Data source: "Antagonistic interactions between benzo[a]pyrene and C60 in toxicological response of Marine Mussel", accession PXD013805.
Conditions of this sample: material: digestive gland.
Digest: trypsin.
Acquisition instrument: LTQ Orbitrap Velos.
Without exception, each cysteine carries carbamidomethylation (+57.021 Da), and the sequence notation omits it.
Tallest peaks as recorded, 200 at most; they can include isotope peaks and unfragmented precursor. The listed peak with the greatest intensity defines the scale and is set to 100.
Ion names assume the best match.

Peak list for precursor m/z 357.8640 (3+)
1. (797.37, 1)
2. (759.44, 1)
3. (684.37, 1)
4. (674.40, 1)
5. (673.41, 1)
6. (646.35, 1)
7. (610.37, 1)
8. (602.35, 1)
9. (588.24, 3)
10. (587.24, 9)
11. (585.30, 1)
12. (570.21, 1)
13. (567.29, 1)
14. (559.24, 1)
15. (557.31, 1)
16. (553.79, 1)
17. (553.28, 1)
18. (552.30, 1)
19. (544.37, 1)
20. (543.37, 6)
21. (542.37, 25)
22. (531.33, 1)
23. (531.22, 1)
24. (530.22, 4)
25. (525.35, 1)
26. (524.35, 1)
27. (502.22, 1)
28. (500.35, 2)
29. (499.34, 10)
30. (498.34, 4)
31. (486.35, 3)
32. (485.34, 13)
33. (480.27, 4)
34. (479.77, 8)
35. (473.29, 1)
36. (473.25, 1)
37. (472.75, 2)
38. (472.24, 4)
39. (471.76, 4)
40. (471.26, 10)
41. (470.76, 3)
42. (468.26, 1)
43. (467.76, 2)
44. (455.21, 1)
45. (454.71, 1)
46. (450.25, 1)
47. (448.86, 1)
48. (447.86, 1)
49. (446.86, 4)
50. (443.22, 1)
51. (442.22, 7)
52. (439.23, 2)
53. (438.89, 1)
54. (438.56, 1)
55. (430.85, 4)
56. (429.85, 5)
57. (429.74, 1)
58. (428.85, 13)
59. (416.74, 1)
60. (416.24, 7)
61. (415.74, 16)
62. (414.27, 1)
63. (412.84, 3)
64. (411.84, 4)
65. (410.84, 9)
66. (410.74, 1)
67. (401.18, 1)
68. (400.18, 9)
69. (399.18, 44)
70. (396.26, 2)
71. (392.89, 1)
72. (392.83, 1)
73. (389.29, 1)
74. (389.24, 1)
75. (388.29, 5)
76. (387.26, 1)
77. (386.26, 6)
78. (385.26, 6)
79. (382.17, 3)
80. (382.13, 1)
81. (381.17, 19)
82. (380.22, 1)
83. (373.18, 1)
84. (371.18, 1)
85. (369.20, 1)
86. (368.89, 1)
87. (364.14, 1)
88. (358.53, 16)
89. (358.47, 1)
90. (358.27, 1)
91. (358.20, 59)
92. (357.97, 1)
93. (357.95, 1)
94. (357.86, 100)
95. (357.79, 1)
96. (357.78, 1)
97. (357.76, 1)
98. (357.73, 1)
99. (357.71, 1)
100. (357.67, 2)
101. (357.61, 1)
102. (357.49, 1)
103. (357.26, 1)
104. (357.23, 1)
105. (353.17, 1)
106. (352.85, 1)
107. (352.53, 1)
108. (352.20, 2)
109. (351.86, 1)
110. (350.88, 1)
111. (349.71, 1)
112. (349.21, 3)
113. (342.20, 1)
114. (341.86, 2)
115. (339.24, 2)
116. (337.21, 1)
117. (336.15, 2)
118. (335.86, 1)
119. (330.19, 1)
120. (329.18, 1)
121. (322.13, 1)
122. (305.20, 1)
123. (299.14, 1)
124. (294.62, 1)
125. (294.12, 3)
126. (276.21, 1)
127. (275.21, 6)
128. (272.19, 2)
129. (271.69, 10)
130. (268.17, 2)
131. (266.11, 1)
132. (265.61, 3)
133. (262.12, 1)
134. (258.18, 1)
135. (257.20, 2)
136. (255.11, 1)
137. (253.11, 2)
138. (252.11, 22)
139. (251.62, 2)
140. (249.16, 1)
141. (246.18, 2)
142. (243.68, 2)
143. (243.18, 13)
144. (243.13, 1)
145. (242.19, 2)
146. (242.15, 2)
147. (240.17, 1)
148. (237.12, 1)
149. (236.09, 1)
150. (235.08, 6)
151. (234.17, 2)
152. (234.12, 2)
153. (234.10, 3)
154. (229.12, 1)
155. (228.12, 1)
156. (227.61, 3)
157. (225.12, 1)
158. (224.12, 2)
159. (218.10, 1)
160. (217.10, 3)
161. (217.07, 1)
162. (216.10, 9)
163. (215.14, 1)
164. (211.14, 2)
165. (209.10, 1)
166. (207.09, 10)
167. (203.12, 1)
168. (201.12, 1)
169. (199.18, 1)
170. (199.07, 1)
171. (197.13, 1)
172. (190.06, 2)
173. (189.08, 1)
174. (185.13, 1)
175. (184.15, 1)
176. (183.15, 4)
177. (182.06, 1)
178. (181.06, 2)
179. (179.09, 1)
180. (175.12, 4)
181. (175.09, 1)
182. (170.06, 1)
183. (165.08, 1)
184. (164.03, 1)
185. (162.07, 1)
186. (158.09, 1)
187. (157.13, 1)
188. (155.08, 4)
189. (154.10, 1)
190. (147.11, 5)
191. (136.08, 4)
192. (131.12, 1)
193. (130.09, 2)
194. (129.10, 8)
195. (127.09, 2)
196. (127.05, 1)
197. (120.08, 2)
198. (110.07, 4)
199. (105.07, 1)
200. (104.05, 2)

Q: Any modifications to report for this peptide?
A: The answer is no.

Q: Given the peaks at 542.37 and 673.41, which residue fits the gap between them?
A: Observed difference: 131.04. Matching residue: methionine (M). Residue mass: 131.04.

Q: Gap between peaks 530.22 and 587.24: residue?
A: gap=57.02; residue=glycine (G); residue mass=57.02

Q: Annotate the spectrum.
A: 147.11 [y1 +K], 275.21 [y2 +K], 388.29 [y3 +L], 485.34 [y4 +P], 243.18 [y4^2], 542.37 [y5 +G], 271.69 [y5^2], 673.41 [y6 +M], 337.21 [y6^2], 410.74 [y7^2 +F], 467.76 [y8^2 +N], 252.11 [b2 +HN], 399.18 [b3 +F], 530.22 [b4 +M], 265.61 [b4^2], 587.24 [b5 +G], 294.12 [b5^2], 797.37 [b7 +PL], 129.10 [y1-H2O], 130.09 [y1-NH3], 257.20 [y2-H2O], 258.18 [y2-NH3], 234.10 [b2-H2O], 235.08 [b2-NH3], 381.17 [b3-H2O], 570.21 [b5-NH3], 224.12 [a2], 371.18 [a3], 502.22 [a4], 559.24 [a5], 351.86 [precursor-H2O^3], 357.86 [precursor^3], 127.09 [internal GP-CO], 155.08 [internal GP], 183.15 [internal PL-CO], 211.14 [internal PL], 234.12 [internal NF-CO], 242.19 [internal LK], 262.12 [internal NF], 268.17 [internal GPL], 339.24 [internal PLK], 396.26 [internal GPLK], 104.05 [M immonium], 110.07 [H immonium], 120.08 [F immonium], 184.15 [internal PL-CO+i], 236.09 [b2-NH3+i], 243.68 [y4^2+i], 253.11 [b2+i], 266.11 [b4^2+i], 272.19 [y5^2+i], 276.21 [y2+i], 294.62 [b5^2+i], 358.20 [precursor^3+i], 358.53 [precursor^3+2i], 389.29 [y3+i], 400.18 [b3+i], 401.18 [b3+2i], 468.26 [y8^2+i], 486.35 [y4+i], 531.22 [b4+i], 543.37 [y5+i], 544.37 [y5+2i], 588.24 [b5+i]

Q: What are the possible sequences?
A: HNFMGPLKK (0.99)

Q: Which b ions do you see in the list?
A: b2, b3, b4, b5 and b7.